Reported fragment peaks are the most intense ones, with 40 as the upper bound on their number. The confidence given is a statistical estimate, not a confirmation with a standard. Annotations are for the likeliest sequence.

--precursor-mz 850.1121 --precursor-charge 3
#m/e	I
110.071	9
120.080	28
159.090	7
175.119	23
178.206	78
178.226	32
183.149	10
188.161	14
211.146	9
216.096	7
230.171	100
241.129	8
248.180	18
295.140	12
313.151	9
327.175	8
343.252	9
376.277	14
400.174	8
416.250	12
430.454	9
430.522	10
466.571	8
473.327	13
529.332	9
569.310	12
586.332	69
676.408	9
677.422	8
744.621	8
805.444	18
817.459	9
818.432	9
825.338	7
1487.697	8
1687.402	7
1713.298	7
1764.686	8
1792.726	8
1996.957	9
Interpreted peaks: 175.119 y(1), 586.332 y(5), 416.250 b(1), 529.332 b(2), 676.408 b(3), 805.444 b(4), 569.310 y(5)-NH3, 295.140 int(PSQ-H2O), 313.151 int(PSQ), 120.080 immonium F, 159.090 immonium W, 230.171 cleaved tag
Proposed peptide: (tmt)-WLFETRPLDAFNQDPSQVR
ID confidence: 90%
PTMs: a TMT 6/10/11-plex tag on the N-terminus
Intensity explained: 46%
Bond coverage: 6 of 18
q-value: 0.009
Organism: Mus musculus
Order not fixed by the main ion series: T5-D14, P15-V18

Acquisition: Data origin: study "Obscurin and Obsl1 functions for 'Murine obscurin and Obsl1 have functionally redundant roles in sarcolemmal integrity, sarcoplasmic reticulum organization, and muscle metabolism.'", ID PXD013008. The sample was sourced from Mus musculus. Recorded for this sample: run type: fraction series; material: soleus muscle. Proteins were digested with trypsin. Tandem mass spectra were obtained on LTQ Orbitrap Elite by means of HCD fragmentation.